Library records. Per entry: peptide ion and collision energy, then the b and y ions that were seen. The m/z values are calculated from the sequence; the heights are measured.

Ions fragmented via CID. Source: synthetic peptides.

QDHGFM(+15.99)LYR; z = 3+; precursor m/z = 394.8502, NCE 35
169.595 : 1 y(2)++
175.119 : 7 y(1)
191.079 : 1 b(3)++
219.590 : 1 b(4)++
226.137 : 4 y(3)++
244.093 : 1 b(2)
293.124 : 8 b(5)++
299.655 : 21 y(4)++
338.182 : 60 y(2)
366.642 : 22 b(6)++
381.152 : 3 b(3)
401.699 : 5 y(6)++
423.184 : 3 b(7)++
438.173 : 2 b(4)
451.266 : 100 y(3)
470.229 : 5 y(7)++
504.716 : 1 b(8)++
527.742 : 12 y(8)++
585.242 : 6 b(5)
598.302 : 24 y(4)
732.277 : 2 b(6)
745.370 : 1 y(5)
802.392 : 2 y(6)
845.361 : 1 b(7)

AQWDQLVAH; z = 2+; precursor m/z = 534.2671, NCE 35
156.077 : 3 y(1)
200.103 : 29 b(2)
220.137 : 1 y(4)++
227.114 : 7 y(2)
284.166 : 1 y(5)++
326.182 : 11 y(3)
386.182 : 8 b(3)
434.719 : 7 y(7)++
439.266 : 7 y(4)
498.749 : 6 y(8)++
501.209 : 4 b(4)
567.325 : 7 y(5)
629.268 : 3 b(5)
682.352 : 20 y(6)
742.352 : 8 b(6)
841.420 : 5 b(7)
868.431 : 100 y(7)
912.457 : 4 b(8)

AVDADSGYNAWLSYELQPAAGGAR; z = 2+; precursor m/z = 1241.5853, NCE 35
357.177 : 1 b(4)
360.199 : 2 y(4)
431.236 : 3 y(5)
502.273 : 2 y(6)
559.236 : 1 b(6)
599.326 : 100 y(7)
610.307 : 1 y(12)++
616.257 : 3 b(7)
666.849 : 1 y(13)++
727.385 : 30 y(8)
779.321 : 4 b(8)
840.469 : 21 y(9)
852.429 : 1 y(16)++
893.364 : 4 b(9)
933.960 : 1 y(17)++
962.471 : 3 y(18)++
964.401 : 16 b(10)
969.511 : 31 y(10)
1005.987 : 3 y(19)++
1063.500 : 2 y(20)++
1099.019 : 4 y(21)++
1132.575 : 28 y(11)
1150.480 : 17 b(11)
1156.533 : 5 y(22)++
1206.067 : 3 y(23)++
1219.607 : 66 y(12)
1263.564 : 15 b(12)
1332.691 : 47 y(13)
1350.596 : 8 b(13)
1513.659 : 10 b(14)
1518.770 : 32 y(14)
1589.807 : 11 y(15)
1642.702 : 11 b(15)
1703.850 : 13 y(16)
1755.786 : 15 b(16)
1866.913 : 17 y(17)
1883.845 : 58 b(17)
1923.935 : 4 y(18)
1980.897 : 1 b(18)

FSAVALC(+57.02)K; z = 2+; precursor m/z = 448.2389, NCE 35
147.113 : 2 y(1)
235.108 : 34 b(2)
246.136 : 1 y(4)++
306.145 : 10 b(3)
307.143 : 6 y(2)
331.189 : 4 y(6)++
374.705 : 1 y(7)++
405.213 : 20 b(4)
420.228 : 20 y(3)
476.250 : 7 b(5)
491.265 : 62 y(4)
589.334 : 3 b(6)
590.333 : 38 y(5)
661.370 : 100 y(6)
748.402 : 19 y(7)
749.365 : 10 b(7)